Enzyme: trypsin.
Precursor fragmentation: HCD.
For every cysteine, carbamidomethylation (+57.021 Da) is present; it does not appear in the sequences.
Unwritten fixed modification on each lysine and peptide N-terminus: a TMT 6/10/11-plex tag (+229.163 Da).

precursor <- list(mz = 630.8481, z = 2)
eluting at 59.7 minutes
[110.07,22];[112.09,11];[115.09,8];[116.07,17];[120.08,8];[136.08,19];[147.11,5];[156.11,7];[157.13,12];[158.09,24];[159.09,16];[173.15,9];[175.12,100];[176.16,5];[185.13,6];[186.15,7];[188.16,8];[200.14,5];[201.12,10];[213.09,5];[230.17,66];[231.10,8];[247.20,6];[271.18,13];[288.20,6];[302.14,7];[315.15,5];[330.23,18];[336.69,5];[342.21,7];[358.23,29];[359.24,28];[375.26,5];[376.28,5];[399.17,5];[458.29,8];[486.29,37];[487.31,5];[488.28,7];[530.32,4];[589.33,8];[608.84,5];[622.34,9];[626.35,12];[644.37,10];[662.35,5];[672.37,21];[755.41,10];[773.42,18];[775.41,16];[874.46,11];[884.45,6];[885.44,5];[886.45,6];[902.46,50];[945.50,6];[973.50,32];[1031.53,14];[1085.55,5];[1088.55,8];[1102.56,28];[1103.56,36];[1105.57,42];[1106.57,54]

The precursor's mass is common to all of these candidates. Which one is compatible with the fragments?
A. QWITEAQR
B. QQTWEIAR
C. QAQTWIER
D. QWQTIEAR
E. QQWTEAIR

Answer: E
Matched b and y fragment ions: 2 for A, 8 for B, 2 for C, 6 for D and 12 for E.

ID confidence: 0.99
Matched peaks: y1 at 175.12, y2 at 288.20, y3 at 359.24, y4 at 488.28, y5 at 589.33, y6 at 775.41, b1 at 358.23, b2 at 486.29, b3 at 672.37, b4 at 773.42, b5 at 902.46, b6 at 973.50, y1-NH3 at 158.09, y2-NH3 at 271.18, y3-NH3 at 342.21, y7-NH3 at 886.45, b4-H2O at 755.41, b5-H2O at 884.45, b5-NH3 at 885.44, a1 at 330.23, a2 at 458.29, a3 at 644.37, a5 at 874.46, a6 at 945.50, parent-NH3++ at 622.34, AI-CO internal at 157.13, AI internal at 185.13, TE-H2O internal at 213.09, TE internal at 231.10, TEA internal at 302.14, QW internal at 315.15, imm R-NH3 at 112.09, imm W at 159.09, whole tag at 230.17